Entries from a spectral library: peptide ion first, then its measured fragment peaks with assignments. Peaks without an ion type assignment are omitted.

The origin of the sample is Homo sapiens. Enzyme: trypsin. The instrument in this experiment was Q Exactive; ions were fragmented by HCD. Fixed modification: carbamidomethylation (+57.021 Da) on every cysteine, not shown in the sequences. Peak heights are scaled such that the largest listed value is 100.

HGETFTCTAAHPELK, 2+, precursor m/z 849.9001
129.102 = 20 [y1-H2O]; 130.086 = 10 [y1-NH3]; 147.112 = 12 [y1]; 195.087 = 39 [b2]; 227.101 = 65 [internal PE]; 243.133 = 15 [internal EL]; 260.196 = 49 [y2]; 306.119 = 41 [b3-H2O];
324.129 = 35 [b3]; 425.179 = 20 [b4]; 486.288 = 100 [y4]; 720.307 = 39 [b13(2+)]; 1076.452 = 57 [b10]; 1127.536 = 25 [y10]; 1561.730 = 35 [y14]
Probability: 99%

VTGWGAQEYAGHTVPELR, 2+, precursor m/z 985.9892
136.074 = 28 [Y immonium]; 159.091 = 51 [W immonium]; 173.127 = 41 [a2]; 175.117 = 42 [y1]; 201.121 = 36 [b2]; 288.202 = 36 [y2]; 497.280 = 81 [y4-NH3]; 514.297 = 100 [y4];
613.362 = 22 [y5]; 714.407 = 37 [y6]; 908.494 = 66 [y8]; 979.523 = 51 [y9]; 1142.588 = 45 [y10]; 1257.568 = 26 [b12]; 1271.637 = 52 [y11]; 1382.669 = 27 [y12-NH3];
1399.693 = 39 [y12]; 1470.725 = 23 [y13]; 1527.755 = 64 [y14]
Probability: 99%

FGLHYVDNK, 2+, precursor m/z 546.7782
84.081 = 61 [K-NH3 immonium]; 86.097 = 76 [L/I immonium]; 87.055 = 10 [N immonium]; 110.071 = 61 [H immonium]; 120.081 = 58 [F immonium]; 129.102 = 100 [y1-H2O]; 130.086 = 36 [y1-NH3]; 136.076 = 19 [Y immonium];
147.113 = 50 [y1]; 205.097 = 11 [b2]; 244.129 = 22 [y2-NH3]; 261.155 = 35 [y2]; 301.128 = 17 [internal HY]; 308.171 = 11 [internal GLH]; 388.192 = 14 [y6(2+)]; 427.245 = 15 [a4];
455.239 = 14 [b4]; 475.250 = 11 [y4]; 515.225 = 15 [internal HYVD]; 618.302 = 14 [b5]; 638.308 = 19 [y5]
Probability: 99%